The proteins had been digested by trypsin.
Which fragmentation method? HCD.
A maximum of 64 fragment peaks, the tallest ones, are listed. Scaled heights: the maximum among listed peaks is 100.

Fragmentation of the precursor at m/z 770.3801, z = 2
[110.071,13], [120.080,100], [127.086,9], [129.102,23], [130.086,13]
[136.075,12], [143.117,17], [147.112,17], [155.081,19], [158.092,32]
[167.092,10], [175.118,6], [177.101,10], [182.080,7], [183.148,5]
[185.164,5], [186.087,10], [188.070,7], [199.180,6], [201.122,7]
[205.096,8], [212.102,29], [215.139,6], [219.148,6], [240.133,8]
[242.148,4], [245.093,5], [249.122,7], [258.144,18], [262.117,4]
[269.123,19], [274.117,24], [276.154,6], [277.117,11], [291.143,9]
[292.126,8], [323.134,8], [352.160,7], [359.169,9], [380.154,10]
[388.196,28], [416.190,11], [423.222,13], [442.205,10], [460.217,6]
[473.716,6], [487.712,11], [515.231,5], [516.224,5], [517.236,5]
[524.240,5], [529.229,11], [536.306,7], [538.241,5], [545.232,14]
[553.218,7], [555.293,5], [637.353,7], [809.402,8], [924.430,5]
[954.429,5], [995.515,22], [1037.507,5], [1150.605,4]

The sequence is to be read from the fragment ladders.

Precursor neutral mass is 1538.746 Da (m/z 770.3801, charge state 2+).

We read the y series from the C-terminus, starting from water plus a proton (19.018):
y1 147.112: +128.094 = K
y2 276.154: +129.042 = E
y3 423.222: +147.068 = F
y4 536.306: +113.084 = L/I
y5 637.353: +101.047 = T
y ion 995.515: +358.162 = a stretch of undetermined residues
The last y ion falls 544.24 short of MH+, which corresponds to a stretch of undetermined residues

b ions in order from the N-terminus, measured from a proton (1.007):
b2 155.081: +154.074 = maybe G + P; order not shown
b3 212.102: +57.021 = G
b4 269.123: +57.021 = G
b5 416.190: +147.067 = F
b6 545.232: +129.042 = E

Sequence with mass gaps: [gap 154.074]GGFE[gap 358.162]TLFEK. L is written for L/I.

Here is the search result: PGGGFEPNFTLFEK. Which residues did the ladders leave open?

154.074 Da is PG, whose residues add up to 154.074.
358.162 Da is PNF, whose residues add up to 358.164.
The whole peptide comes to 1538.741 Da, against 1538.746 measured.

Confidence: almost certain
Matched peaks:
147.112,y1
276.154,y2
423.222,y3
536.306,y4
637.353,y5
995.515,y8
155.081,b2
212.102,b3
269.123,b4
416.190,b5
545.232,b6
129.102,y1-H2O
130.086,y1-NH3
258.144,y2-H2O
127.086,a2
388.196,a5
517.236,a6
177.101,int GF-CO
205.096,int GF
215.139,int TL
249.122,int FT
262.117,int NF
277.117,int FE
359.169,int PNF
460.217,int PNFT
120.080,immonium F